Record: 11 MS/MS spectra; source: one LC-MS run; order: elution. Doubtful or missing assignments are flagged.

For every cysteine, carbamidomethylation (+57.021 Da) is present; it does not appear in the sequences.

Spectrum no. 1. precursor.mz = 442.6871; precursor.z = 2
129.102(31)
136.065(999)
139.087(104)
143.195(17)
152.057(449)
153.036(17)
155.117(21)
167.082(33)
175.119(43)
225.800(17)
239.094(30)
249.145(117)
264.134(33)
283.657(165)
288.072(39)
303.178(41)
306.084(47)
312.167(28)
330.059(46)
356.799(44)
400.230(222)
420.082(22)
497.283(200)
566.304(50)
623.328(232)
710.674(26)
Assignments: {"623.328": "y6-98", "400.230": "y3", "497.283": "y4", "283.657": "y5-98^2", "249.145": "y4^2", "566.304": "y5-98", "175.119": "y1", "303.178": "y2", "312.167": "y6-98^2"}
Leading candidate: YGS[+79.9663]PPQR
Reliability: almost certain, 98%
Monoisotopic mass: 883.3589 Da; Intensity explained: 36%; Backbone bonds with an ion: 4 of 6; Taxon: Homo sapiens; Observed mass: 883.360 Da

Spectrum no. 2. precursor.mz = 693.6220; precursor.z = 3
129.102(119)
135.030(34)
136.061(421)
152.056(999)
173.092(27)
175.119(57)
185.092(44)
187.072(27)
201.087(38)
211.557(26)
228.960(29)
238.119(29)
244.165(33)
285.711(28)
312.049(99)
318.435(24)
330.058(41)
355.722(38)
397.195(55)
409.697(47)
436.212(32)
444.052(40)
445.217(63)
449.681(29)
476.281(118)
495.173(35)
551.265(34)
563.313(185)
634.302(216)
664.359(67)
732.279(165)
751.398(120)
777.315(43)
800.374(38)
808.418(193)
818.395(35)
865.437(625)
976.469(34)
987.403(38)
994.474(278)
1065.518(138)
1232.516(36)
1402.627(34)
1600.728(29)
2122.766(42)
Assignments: {"865.437": "y9", "994.474": "y10", "808.418": "y8", "563.313": "y5", "732.279": "b7-98", "1065.518": "y11", "751.398": "y7", "476.281": "y4", "664.359": "y6", "175.119": "y1", "397.195": "b4-98", "185.092": "internal-PS", "201.087": "internal-AE", "987.403": "b10-98", "495.173": "b4", "551.265": "b6-98", "976.469": "y10-18", "187.072": "internal-EG", "173.092": "internal-AE-28"}
Leading candidate: GNS[+79.9663]RPGT[+79.9663]PSAEGGSTSSTLR
Reliability: highly likely, 90%
Lower-ranked matches: GNS[+79.9663]RPGTPS[+79.9663]AEGGSTSSTLR (less likely, 10%)
Monoisotopic mass: 2077.8467 Da; Intensity explained: 47%; Backbone bonds with an ion: 10 of 19; Taxon: Homo sapiens; Observed mass: 2077.844 Da

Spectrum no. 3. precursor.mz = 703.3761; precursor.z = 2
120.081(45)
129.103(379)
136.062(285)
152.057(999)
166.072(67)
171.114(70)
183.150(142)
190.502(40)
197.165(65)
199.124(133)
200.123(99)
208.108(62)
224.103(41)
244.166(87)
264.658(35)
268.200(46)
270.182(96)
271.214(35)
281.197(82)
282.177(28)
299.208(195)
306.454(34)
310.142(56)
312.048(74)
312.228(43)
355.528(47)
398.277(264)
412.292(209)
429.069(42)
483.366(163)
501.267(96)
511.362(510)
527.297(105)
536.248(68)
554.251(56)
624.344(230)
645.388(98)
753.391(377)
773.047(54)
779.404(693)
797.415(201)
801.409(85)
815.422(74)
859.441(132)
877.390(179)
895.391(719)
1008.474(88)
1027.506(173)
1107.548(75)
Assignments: {"895.391": "y9", "511.362": "b5", "129.103": "y1-18", "398.277": "b4", "797.415": "y9-98", "299.208": "b3", "877.390": "y9-18", "483.366": "a5", "270.182": "internal-AVV", "1008.474": "y10", "244.166": "y2", "281.197": "b3-18", "1107.548": "y11", "312.228": "internal-VVL", "271.214": "a3", "282.177": "b3-17"}
Leading candidate: KAVVLPGGTATS[+79.9663]PK
Reliability: less likely, 35%
Lower-ranked matches: KAVVLPGGT[+79.9663]ATSPK (less likely, 30%); KAVVLPGGTAT[+79.9663]SPK (less likely, 25%)
Taxon: Homo sapiens; Observed mass: 1404.738 Da

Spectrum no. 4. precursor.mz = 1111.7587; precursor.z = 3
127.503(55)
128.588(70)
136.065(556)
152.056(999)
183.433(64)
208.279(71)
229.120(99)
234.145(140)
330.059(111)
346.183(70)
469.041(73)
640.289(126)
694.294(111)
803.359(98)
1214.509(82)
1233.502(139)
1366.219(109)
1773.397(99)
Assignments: {"234.145": "y2", "1233.502": "y12", "640.289": "y5", "694.294": "y14^2", "803.359": "y6"}
Leading candidate: GYNHGQGSYSYSNSYNS[+79.9663]PGGGGGSDYNYESK
Reliability: less likely, 25%
Lower-ranked matches: GYNHGQGS[+79.9663]YSYSNSYNSPGGGGGSDYNYESK (less likely, 5%); GYNHGQGSYS[+79.9663]YSNSYNSPGGGGGSDYNYESK (less likely, 5%); GYNHGQGSYSYSNS[+79.9663]YNSPGGGGGSDYNYESK (less likely, 5%)
Observed mass: 3332.254 Da

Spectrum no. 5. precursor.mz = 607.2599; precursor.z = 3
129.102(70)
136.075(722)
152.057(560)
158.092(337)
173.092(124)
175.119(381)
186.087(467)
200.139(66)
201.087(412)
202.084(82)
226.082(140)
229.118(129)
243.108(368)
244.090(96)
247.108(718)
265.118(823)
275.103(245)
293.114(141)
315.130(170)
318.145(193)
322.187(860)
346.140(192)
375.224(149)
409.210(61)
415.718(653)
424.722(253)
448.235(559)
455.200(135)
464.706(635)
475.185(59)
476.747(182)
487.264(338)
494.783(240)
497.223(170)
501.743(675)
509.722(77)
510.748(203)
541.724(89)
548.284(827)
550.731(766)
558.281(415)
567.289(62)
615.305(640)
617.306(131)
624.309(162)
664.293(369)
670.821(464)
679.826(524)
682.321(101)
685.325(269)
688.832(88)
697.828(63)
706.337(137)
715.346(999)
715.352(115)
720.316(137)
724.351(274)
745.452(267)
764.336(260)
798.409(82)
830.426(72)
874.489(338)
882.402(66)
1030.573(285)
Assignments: {"715.346": "y13-98^2", "322.187": "y2", "548.284": "y4", "265.118": "a2", "550.731": "y9^2", "136.075": "Imm-Y", "501.743": "y9-98^2", "415.718": "y7-98^2", "615.305": "y11-98^2", "464.706": "y7^2", "679.826": "y12-98^2", "558.281": "y10-98^2", "201.087": "internal-AE", "175.119": "y1", "664.293": "y11^2", "158.092": "y1-17", "764.336": "y13^2", "275.103": "b2-18", "346.140": "b3-18", "315.130": "internal-AEN", "293.114": "b2", "720.316": "b6", "617.306": "y5-98", "173.092": "internal-AE-28", "541.724": "y9-18^2", "830.426": "y7-98", "475.185": "b4-18"}
Leading candidate: EYAENIGDGRS[+79.9663]PEFR
Reliability: almost certain, 99%
Monoisotopic mass: 1818.7574 Da; Intensity explained: 59%; Backbone bonds with an ion: 7 of 14; Taxon: Homo sapiens; Observed mass: 1818.758 Da

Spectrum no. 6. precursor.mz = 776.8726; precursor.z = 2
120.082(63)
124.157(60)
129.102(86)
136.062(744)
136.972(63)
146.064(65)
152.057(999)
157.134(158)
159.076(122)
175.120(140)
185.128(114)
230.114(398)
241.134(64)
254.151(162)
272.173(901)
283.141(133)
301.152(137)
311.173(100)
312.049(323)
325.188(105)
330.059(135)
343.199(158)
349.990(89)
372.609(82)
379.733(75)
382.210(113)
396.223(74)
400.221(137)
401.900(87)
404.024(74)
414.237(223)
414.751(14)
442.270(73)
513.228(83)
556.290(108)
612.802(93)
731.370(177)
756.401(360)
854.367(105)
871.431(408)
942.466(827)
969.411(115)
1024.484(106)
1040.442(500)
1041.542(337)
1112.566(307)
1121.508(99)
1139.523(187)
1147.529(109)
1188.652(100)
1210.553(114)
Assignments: {"272.173": "y2", "942.466": "y9-98", "1040.442": "y9", "871.431": "y8-98", "230.114": "internal-SAA", "756.401": "y7-98", "1041.542": "y10-98", "1112.566": "y11-98", "414.237": "b5", "1139.523": "y10", "254.151": "b3-18", "157.134": "a2", "343.199": "b4", "175.120": "y1", "159.076": "internal-SA", "969.411": "y8", "1210.553": "y11", "185.128": "b2", "556.290": "y5-98", "325.188": "b4-18", "1121.508": "y10-18", "396.223": "b5-18"}
Leading candidate: ALSAAVADSLTNS[+79.9663]PR
Reliability: highly likely, 90%
Lower-ranked matches: ALSAAVADSLT[+79.9663]NSPR (less likely, 10%)
Monoisotopic mass: 1551.7294 Da; Intensity explained: 57%; Backbone bonds with an ion: 7 of 14; Taxon: Homo sapiens; Observed mass: 1551.731 Da

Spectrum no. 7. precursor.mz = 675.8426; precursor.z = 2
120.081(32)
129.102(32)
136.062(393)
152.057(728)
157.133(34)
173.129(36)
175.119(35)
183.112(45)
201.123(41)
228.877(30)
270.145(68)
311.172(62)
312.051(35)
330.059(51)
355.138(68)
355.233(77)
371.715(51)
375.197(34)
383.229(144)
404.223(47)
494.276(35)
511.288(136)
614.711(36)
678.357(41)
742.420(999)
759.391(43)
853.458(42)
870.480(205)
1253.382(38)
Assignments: {"742.420": "y6", "870.480": "y7", "383.229": "b4-98", "511.288": "b5-98", "270.145": "b3-98", "371.715": "y6^2", "404.223": "y3", "183.112": "b2-18", "853.458": "y7-17", "201.123": "b2", "173.129": "a2", "175.119": "y1"}
Leading candidate: SLS[+79.9663]LQPQLTQR
Reliability: highly likely, 90%
Lower-ranked matches: S[+79.9663]LSLQPQLTQR (less likely, 10%)
Monoisotopic mass: 1349.6704 Da; Intensity explained: 51%; Backbone bonds with an ion: 5 of 10; Taxon: Homo sapiens; Observed mass: 1349.671 Da

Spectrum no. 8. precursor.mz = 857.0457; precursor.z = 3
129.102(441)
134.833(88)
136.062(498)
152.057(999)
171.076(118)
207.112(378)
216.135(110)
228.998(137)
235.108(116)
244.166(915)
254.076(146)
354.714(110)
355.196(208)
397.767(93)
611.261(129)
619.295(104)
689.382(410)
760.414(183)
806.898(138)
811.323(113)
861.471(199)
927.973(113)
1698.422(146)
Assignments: {"244.166": "y2", "129.102": "y1-18", "689.382": "y7", "207.112": "a2", "861.471": "y9", "760.414": "y8", "235.108": "b2"}
Leading candidate: SFS[+79.9663]KEELM[+15.9949]SSDLEETAGSTSIPK
Reliability: less likely, 25%
Lower-ranked matches: SFSKEELM[+15.9949]S[+79.9663]SDLEETAGSTSIPK (less likely, 15%); SFSKEELM[+15.9949]SS[+79.9663]DLEETAGSTSIPK (less likely, 15%)
Observed mass: 2568.115 Da

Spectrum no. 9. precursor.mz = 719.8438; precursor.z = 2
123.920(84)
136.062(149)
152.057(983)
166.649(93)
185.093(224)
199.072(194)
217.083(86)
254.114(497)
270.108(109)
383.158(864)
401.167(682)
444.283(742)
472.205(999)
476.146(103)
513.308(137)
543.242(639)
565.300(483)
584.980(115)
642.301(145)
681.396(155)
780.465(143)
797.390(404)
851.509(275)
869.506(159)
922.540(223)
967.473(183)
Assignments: {"472.205": "b5", "383.158": "b4-18", "444.283": "y4", "401.167": "b4", "543.242": "b6", "254.114": "b3-18", "185.093": "b2", "199.072": "internal-SE-18", "869.506": "y9-98", "513.308": "y5-98", "217.083": "internal-SE"}
Leading candidate: [+42.0106]-AASEAAVVSS[+79.9663]PSLK
Reliability: highly likely, 95%
Monoisotopic mass: 1437.6752 Da; Intensity explained: 59%; Backbone bonds with an ion: 5 of 13; Taxon: Homo sapiens; Observed mass: 1437.673 Da

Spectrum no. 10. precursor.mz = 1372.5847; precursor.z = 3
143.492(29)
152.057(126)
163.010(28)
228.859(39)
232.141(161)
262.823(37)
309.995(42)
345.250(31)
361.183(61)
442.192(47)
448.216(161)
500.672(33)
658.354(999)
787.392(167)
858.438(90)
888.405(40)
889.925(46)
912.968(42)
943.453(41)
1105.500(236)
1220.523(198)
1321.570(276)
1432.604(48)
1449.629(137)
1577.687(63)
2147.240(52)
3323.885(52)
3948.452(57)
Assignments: {"658.354": "y6", "1321.570": "y12", "1105.500": "y10", "1220.523": "y11", "787.392": "y7", "448.216": "y4", "232.141": "y2", "1449.629": "y13", "858.438": "y8", "361.183": "y3", "1432.604": "y13-17", "442.192": "internal-PSQE"}
Leading candidate: NLS[+79.9663]PSQEEAGLEDGVSGEISDTELEQTDSCAEPLSEGR
Reliability: about even, 55%
Lower-ranked matches: NLSPS[+79.9663]QEEAGLEDGVSGEISDTELEQTDSCAEPLSEGR (less likely, 10%); NLSPSQEEAGLEDGVSGEIS[+79.9663]DTELEQTDSCAEPLSEGR (less likely, 10%); NLSPSQEEAGLEDGVS[+79.9663]GEISDTELEQTDSCAEPLSEGR (less likely, 10%)
Taxon: Homo sapiens; Observed mass: 4114.732 Da

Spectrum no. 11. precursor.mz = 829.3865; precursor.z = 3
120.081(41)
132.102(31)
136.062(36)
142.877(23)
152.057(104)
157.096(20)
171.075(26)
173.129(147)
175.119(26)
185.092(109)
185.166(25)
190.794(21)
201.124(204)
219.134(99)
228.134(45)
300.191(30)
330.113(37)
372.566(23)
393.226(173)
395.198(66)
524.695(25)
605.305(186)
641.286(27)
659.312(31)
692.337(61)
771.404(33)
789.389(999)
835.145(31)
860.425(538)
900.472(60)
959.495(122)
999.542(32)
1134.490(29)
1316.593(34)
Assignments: {"789.389": "y7", "860.425": "y8", "201.124": "b2", "605.305": "y5", "393.226": "y3", "173.129": "a2", "959.495": "y9", "185.092": "internal-PS", "395.198": "y7^2", "692.337": "y6", "228.134": "internal-VQ", "120.081": "Imm-F", "1316.593": "b13-98", "300.191": "b3", "175.119": "y1", "157.096": "internal-PS-28"}
Leading candidate: SLVQDS[+79.9663]LSTNSSDLVAPSPDAFR
Reliability: less likely, 25%
Lower-ranked matches: SLVQDSLSTNS[+79.9663]SDLVAPSPDAFR (less likely, 20%); SLVQDSLS[+79.9663]TNSSDLVAPSPDAFR (less likely, 20%); SLVQDSLSTNSS[+79.9663]DLVAPSPDAFR (less likely, 20%)
Observed mass: 2485.138 Da

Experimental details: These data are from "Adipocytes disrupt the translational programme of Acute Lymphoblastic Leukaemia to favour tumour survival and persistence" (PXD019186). The sample analysed here came from Homo sapiens. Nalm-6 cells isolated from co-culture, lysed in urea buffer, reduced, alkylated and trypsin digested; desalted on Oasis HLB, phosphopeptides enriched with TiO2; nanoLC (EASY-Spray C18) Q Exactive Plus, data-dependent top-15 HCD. Sample conditions: strain: Nalm-6; material: leukaemia cells isolated from co-culture; health: acute lymphoblastic leukaemia; medium: RPMI 1640 with 10% FBS; extract: phosphopeptides (TiO2 enrichment). The digest was prepared with trypsin.